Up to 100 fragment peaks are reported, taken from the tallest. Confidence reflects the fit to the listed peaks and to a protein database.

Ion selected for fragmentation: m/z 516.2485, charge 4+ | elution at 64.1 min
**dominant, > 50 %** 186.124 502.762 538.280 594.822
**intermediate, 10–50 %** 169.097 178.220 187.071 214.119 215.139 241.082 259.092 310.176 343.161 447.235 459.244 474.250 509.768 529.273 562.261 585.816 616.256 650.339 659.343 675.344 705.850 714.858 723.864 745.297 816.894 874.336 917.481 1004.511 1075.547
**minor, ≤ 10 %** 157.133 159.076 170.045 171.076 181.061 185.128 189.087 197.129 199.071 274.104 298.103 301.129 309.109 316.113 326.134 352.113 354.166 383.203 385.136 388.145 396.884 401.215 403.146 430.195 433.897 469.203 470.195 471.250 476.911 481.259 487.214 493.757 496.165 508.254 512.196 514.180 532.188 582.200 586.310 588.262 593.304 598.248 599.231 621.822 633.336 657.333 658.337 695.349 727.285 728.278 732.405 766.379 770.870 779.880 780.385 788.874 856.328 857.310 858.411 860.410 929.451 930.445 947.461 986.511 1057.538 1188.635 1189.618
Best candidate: NVESGEEELASK(gg)LDHYK (almost certain, 99%)
Modified residues: a diglycine remnant of ubiquitin on K12
Calculated mass: 2060.9651 Da
Mass error: -0.1 ppm
Bonds covered: 14 of 16
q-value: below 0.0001
Taxon: Homo sapiens
Neutral mass: 2060.965 Da
Peak labels: 157.133 int. LA-CO | 159.076 int. AS | 185.128 int. LA | 186.124 a2 | 187.071 int. GE | 214.119 b2 | 241.082 int. EE-H2O | 259.092 int. EE | 274.104 int. ESG | 298.103 int. GEE-H2O | 301.129 int. HY | 310.176 y2 | 316.113 int. GEE | 326.134 b3-NH3 | 343.161 b3 | 383.203 int. ASK(gg)-H2O | 396.884 y9^3 | 401.215 int. ASK(gg) | 403.146 int. ESGE | 430.195 b4 | 447.235 y3 | 459.244 y6^2 | 469.203 b5-H2O | 487.214 b5 | 493.757 y7-H2O^2 | 502.762 y7^2 | 529.273 y8-H2O^2 | 538.280 y8^2 | 562.261 y4 | 585.816 y9-H2O^2 | 586.310 y9-NH3^2 | 588.262 a6 | 594.822 y9^2 | 598.248 b6-H2O | 599.231 b6-NH3 | 616.256 b6 | 650.339 y10-H2O^2 | 657.333 y5-H2O | 659.343 y10^2 | 675.344 y5 | 714.858 y11-H2O^2 | 723.864 y11^2 | 727.285 b7-H2O | 728.278 b7-NH3 | 745.297 b7 | 779.880 y12-NH3^2 | 780.385 y12-NH3^2 iso1 | 816.894 y13^2 | 856.328 b8-H2O | 857.310 b8-NH3 | 860.410 y14^2 | 874.336 b8 | 917.481 y6 | 986.511 y7-H2O | 1004.511 y7 | 1057.538 y8-H2O | 1075.547 y8 | 1188.635 y9

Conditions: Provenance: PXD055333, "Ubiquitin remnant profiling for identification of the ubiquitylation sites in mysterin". Sample species: Homo sapiens. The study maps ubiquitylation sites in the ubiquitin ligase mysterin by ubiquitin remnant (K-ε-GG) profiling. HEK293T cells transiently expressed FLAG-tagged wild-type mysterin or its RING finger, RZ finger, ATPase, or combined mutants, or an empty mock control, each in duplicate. Sample details: strain: HEK293T; material: cells; genotype: mysterin RING finger and RZ finger mutant (H4014N/H4509A) overexpression; extract: K-ε-GG ubiquitin remnant peptide enrichment. Protease: trypsin. Precursors were fragmented using HCD; instrument: Orbitrap Fusion Lumos.